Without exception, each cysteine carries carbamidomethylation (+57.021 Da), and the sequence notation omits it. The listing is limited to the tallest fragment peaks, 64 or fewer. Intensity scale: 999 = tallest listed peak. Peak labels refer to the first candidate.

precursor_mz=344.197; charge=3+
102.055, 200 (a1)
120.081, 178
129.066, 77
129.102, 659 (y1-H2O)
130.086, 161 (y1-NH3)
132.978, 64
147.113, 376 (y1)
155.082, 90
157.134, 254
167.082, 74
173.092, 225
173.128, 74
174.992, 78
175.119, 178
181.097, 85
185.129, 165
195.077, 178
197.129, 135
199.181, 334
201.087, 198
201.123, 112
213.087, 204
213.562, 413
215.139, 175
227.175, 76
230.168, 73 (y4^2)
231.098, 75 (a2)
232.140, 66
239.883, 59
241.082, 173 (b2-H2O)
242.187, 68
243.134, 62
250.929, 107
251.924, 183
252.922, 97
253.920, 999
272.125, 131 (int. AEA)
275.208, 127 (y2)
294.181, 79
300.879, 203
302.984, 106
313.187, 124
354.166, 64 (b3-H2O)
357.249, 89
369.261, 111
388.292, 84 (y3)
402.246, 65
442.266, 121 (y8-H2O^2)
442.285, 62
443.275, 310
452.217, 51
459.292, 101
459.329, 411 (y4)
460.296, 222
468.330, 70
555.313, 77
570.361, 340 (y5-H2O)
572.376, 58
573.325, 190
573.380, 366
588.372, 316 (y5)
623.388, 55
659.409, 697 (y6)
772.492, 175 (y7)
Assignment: EELAEALKK
Conf.: 99%
Modified residues: none; Elemental formula: C45H79N11O16; Intensity explained: 36%; Backbone bonds with an ion: 7 of 8; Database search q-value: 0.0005; Organism: Homo sapiens; Neutral mass: 1029.569 Da; Order taken from the database: none

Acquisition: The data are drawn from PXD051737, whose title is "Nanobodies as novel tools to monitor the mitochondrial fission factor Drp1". The origin of the sample is Homo sapiens. Recorded for this sample: strain: HEK293; material: cell lysate pull-down (bound fraction); extract: nanotrap immunoprecipitation. Cleavage enzyme: trypsin. MS used: Q Exactive HF. Where isotope peaks gave a fragment's charge, it was converted to its singly charged m/z.